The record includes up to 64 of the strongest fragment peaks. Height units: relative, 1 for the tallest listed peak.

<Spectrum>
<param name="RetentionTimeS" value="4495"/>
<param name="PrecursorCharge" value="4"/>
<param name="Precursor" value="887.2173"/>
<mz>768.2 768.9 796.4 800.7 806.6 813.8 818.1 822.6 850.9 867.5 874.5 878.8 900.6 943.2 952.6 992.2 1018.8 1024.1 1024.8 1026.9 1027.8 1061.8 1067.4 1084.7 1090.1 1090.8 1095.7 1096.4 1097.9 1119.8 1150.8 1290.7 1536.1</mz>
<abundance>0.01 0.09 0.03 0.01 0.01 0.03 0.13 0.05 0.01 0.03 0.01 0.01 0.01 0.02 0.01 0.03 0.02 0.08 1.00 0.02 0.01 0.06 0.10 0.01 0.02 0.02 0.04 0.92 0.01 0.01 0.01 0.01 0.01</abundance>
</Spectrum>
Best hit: FLSQPFQVAEVFTGQEGKYVPLKETITGFER
How sure: 90%
Modified residues: none; Molecular formula: C165H249N39O48; Monoisotopic mass: 3544.8242 Da; Precursor error: +4.5 ppm; Cleavages seen: 3 of 30; Neutral mass: 3544.840 Da; Order not fixed by the main ion series: F1-P5, F6-V8, A9-T13, G14-R31
Assigned peaks:
- 1026.9: y18²⁺
- 867.5: y23³⁺
- 992.2: y26³⁺

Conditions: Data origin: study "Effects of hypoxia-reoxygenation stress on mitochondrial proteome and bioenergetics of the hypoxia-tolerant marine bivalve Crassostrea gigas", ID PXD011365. The sample material stems from Magallana gigas. The sample: material: gill mitochondria. Protein digestion was performed with trypsin. How were the ions fragmented? By CID. Expect fragment mass errors of up to 0.5 m/z.